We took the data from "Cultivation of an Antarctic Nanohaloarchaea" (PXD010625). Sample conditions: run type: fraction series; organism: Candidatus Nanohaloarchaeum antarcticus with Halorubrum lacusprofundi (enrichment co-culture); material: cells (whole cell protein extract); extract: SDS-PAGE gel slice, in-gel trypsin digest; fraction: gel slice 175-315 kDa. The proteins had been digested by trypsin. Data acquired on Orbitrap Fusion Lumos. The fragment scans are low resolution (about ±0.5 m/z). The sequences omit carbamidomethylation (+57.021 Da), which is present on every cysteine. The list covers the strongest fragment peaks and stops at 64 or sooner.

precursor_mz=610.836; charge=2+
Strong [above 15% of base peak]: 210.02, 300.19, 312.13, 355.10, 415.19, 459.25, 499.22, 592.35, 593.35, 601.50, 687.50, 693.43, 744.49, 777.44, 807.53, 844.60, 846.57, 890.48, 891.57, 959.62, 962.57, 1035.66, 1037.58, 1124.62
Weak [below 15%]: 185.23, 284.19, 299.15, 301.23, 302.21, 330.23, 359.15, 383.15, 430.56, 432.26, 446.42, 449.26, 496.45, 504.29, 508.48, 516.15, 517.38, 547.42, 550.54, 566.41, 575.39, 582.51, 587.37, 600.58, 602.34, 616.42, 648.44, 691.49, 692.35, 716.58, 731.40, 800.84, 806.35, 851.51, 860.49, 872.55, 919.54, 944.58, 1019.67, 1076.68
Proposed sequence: GSGGAFGSAVALVK (confidence 99%)
Mods: none
Chemical formula: C54H89N15O17
Cleavages seen: 9 of 13
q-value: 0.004
Residues the ladder does not order: G1-S2, V10-A11, L12-K14
Peaks accounted for: a5 302.21 | b5-18 312.13 | b5 330.23 | y3 359.15 | y9^2 446.42 | a6 449.26 | b6-18 459.25 | b7-18 516.15 | y13^2 or y6-18 582.51 | y6 600.58 | y7 687.50 | b9 692.35 | y8 744.49 | y9 891.57 | y10-18 944.58 | y10 962.57 | y11 1019.67 | y12 1076.68